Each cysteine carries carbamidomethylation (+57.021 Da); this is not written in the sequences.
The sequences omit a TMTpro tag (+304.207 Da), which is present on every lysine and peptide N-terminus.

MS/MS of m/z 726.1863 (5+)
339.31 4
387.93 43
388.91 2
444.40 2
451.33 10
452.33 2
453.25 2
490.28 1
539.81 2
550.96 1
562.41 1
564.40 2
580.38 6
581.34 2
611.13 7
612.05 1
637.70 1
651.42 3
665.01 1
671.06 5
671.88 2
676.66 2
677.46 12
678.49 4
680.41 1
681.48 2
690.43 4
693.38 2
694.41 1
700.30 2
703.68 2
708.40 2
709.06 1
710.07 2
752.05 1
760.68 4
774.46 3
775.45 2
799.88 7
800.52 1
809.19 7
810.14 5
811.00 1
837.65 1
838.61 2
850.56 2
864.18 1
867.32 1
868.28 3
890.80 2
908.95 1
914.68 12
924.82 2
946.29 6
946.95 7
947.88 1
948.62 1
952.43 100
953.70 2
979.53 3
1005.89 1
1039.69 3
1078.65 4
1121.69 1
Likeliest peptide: GRPITMFIPSDVDNYDDIRTELPPEK [99%]
Error: +0.1 ppm; Explained intensity: 29%; Bonds covered: 6 of 25; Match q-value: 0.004; Protein match: Echinoderm microtubule-associated protein-like 4 (EML4, Q9HC35); Residues: 233-258; Taxon: Homo sapiens; Precursor neutral mass: 3625.895 Da; Residues the ladder does not order: G1-Y15, D16-E21
Explained peaks:
387.93 y4^2
677.46 y3
451.33 y1
809.19 y11^2
580.38 y2
339.31 y3^2
678.49 y3 iso1
774.46 y4
444.40 y5^2
581.34 y2 iso1
452.33 y1 iso1

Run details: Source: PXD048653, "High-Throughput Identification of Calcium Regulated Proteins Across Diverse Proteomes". The sample derives from Homo sapiens. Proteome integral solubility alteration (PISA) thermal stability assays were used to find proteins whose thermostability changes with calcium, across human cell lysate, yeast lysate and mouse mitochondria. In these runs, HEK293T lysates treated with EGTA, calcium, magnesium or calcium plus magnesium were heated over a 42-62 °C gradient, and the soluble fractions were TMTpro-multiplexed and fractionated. Sample conditions: strain: HEK293T; material: cell lysate, soluble fraction after heating; treatment: thermal gradient 42-62 °C (PISA); fraction: 3. Proteins were proteolysed with trypsin. Instrument used: Orbitrap Eclipse. Fragmentation used: CID. MS2 resolution: low (0.5 m/z tolerance).